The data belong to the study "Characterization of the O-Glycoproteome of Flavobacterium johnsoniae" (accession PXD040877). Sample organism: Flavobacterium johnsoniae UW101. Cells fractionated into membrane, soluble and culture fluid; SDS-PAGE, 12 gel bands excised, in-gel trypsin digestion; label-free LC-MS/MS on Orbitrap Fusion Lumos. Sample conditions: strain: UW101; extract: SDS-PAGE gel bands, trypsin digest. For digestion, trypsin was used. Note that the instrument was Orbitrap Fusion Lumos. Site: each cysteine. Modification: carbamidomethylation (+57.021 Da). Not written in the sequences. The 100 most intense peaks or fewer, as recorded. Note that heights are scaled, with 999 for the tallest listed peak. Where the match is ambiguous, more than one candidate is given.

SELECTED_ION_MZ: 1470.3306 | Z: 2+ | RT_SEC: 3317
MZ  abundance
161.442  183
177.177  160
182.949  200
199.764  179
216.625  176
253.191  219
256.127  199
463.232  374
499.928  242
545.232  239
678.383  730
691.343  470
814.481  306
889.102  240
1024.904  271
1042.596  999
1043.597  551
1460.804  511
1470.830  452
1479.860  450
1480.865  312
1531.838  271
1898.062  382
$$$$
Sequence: (+26)-LLVPIHDLDPVVAAPLTDAALTPYSAIK (prob. 0.35)
Neutral mass: 2938.647 Da
Labelled peaks:
* 678.383 = y(6)+
* 1460.804 = y(14)+
* 1531.838 = y(15)+
* 1898.062 = y(19)+
* 253.191 = b(2)+
* 814.481 = b(7)+
* 1042.596 = b(9)+
* 1479.860 = b(14)+
* 463.232 = PIHD internal
* 691.343 = PIHDLD internal
* 1043.597 = b(9)+ isotope
* 1480.865 = b(14)+ isotope